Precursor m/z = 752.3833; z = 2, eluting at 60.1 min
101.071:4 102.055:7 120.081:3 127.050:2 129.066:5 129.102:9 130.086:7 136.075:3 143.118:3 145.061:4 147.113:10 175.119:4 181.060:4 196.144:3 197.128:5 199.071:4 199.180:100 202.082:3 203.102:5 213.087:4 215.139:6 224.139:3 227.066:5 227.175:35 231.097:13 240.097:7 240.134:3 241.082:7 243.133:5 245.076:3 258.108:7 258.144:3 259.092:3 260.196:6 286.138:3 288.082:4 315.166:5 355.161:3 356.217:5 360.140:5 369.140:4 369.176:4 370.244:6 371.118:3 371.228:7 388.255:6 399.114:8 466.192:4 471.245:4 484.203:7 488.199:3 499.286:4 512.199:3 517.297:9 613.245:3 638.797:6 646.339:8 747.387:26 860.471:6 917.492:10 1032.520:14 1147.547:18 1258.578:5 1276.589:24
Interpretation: QIKEETEEWRR
Confidence: 90%
Elemental formula: C64H102N20O22 | Theoretical neutral mass: 1502.7478 Da | Intensity explained: 9% | Bond coverage: 5 of 10 | Neutral mass: 1502.752 Da
Peaks accounted for: a1 (101.071), Imm-E (102.055), y1 (175.119), b2-H2O (224.139), b3 (370.244), b4 (499.286), y3 (517.297), y4 (646.339)

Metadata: The digestion used trypsin. These are HCD spectra acquired on Q Exactive.